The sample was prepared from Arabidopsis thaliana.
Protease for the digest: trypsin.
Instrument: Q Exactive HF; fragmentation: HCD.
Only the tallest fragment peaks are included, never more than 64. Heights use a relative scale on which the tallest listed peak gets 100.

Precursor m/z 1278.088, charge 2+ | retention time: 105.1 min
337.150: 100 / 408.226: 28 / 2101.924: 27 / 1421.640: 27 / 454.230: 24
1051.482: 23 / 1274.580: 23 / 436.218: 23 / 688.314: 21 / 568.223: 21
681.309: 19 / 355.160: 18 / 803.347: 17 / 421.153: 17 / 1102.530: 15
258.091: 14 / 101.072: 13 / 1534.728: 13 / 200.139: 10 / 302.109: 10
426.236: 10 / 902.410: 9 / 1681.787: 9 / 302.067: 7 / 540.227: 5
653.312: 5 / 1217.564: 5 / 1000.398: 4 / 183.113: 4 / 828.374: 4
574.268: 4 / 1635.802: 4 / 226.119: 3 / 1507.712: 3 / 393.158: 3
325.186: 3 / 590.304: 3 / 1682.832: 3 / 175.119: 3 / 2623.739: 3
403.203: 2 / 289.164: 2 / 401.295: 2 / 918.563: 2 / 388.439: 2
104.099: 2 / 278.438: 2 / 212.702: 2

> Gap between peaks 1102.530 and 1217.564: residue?
Here the gap is 115.034, a match for aspartate (D) with its residue mass of 115.027.

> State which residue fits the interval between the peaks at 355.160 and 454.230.
Measured gap 99.070 versus residue mass 99.068: a match to valine (V).

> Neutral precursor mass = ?
2554.161 Da, which is the difference m/z − 1.00728 multiplied by 2.

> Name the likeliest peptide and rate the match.
EPQVPC[+57.0215]YFIFGDSLVDNGNNNR, secure

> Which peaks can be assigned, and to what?
337.15 -> b3-H2O | 408.23 -> internal FIF | 2101.92 -> y18 | 1421.64 -> y13 | 454.23 -> b4 | 1051.48 -> y18^2+ | 1274.58 -> y12 | 436.22 -> b4-H2O | 688.31 -> y6 | 568.22 -> internal PC[+57.0215]YF | 681.31 -> internal PC[+57.0215]YFI | 355.16 -> b3 | 803.35 -> y7 | 421.15 -> internal PC[+57.0215]Y | 1102.53 -> y10 | 258.09 -> internal PC[+57.0215] | 101.07 -> immonium Q | 1534.73 -> y14 | 426.24 -> a4 | 902.41 -> y8 | 1681.79 -> y15 | 1217.56 -> y11 | 828.37 -> internal PC[+57.0215]YFIF | 574.27 -> y5 | 226.12 -> internal PQ | 325.19 -> internal PQV | 175.12 -> y1 | 403.20 -> y3 | 289.16 -> y2

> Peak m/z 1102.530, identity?
m/z 1102.530: y10, the last 10 residues (SLVDNGNNNR), charge 1+.

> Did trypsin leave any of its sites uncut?
It has none.

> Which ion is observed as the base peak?
At m/z 337.150 the ion is b3-H2O, which denotes the first 3 residues (EPQ), charge 1+ after loss of water.

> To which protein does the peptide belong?
GDSL esterase/lipase At1g29660 (At1g29660, Q9C7N5), residues 27 to 48 (not unique: other genes encoding it, 2).